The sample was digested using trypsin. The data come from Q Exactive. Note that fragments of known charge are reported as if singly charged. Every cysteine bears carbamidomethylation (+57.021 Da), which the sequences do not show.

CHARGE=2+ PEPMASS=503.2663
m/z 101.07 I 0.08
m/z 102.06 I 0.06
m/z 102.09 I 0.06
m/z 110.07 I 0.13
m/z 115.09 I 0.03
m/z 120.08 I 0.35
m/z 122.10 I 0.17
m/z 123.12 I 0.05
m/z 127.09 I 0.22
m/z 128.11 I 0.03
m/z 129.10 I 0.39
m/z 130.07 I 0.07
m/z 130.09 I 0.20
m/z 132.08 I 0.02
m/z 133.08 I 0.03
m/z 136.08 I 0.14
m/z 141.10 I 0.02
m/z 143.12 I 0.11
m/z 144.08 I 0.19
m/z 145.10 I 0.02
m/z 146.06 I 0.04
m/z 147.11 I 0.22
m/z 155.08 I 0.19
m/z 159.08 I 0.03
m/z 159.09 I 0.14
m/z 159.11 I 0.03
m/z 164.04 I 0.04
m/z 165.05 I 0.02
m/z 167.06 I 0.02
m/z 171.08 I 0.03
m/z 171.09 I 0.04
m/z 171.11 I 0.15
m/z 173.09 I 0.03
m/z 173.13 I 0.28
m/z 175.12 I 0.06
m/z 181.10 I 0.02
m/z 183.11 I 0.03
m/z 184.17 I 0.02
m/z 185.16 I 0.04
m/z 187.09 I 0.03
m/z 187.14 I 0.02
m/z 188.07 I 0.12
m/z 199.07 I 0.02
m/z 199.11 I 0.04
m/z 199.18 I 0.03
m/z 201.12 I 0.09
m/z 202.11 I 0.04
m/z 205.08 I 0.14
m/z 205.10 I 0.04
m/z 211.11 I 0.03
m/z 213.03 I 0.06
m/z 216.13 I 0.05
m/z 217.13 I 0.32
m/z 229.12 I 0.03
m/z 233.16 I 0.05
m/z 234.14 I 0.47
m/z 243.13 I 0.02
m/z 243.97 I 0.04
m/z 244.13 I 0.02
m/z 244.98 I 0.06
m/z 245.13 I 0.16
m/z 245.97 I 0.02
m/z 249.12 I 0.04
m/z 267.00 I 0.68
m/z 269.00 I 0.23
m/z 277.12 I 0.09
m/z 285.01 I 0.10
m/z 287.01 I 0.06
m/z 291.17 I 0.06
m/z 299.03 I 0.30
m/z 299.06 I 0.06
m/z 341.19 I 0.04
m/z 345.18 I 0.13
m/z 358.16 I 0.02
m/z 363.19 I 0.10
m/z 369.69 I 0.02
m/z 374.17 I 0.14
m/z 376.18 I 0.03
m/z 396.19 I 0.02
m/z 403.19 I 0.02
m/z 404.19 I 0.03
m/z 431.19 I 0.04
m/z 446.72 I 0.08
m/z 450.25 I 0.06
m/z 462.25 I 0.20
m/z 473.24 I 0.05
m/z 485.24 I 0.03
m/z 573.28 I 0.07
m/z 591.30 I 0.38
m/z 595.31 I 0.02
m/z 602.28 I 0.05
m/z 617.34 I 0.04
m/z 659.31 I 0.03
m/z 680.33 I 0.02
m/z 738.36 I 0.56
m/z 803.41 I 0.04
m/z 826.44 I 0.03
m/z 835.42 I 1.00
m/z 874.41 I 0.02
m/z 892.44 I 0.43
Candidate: IGPFEVESK, near certain, 99%
Modifications: none
Precursor mass error: +0.2 ppm
Bonds covered: 8 of 8
Precursor neutral mass: 1004.518 Da
Labelled peaks:
E immonium 102.06
F immonium 120.08
internal GP-CO 127.09
y1-H2O 129.10
y1-NH3 130.09
a2 143.12
y1 147.11
internal GP 155.08
b2 171.11
internal EV-CO 201.12
internal EV-H2O 211.11
y2-H2O 216.13
internal PF-CO 217.13
internal EV 229.12
y2 234.14
internal PF 245.13
internal FE-CO 249.12
internal FE 277.12
y3-H2O 345.18
y3 363.19
y6(2+) 369.69
internal PFE 374.17
internal FEV 376.18
internal GPFE 431.19
y8(2+) 446.72
y4 462.25
internal PFEV 473.24
y5-H2O 573.28
y5 591.30
internal PFEVE 602.28
y6 738.36
y7 835.42
y8 892.44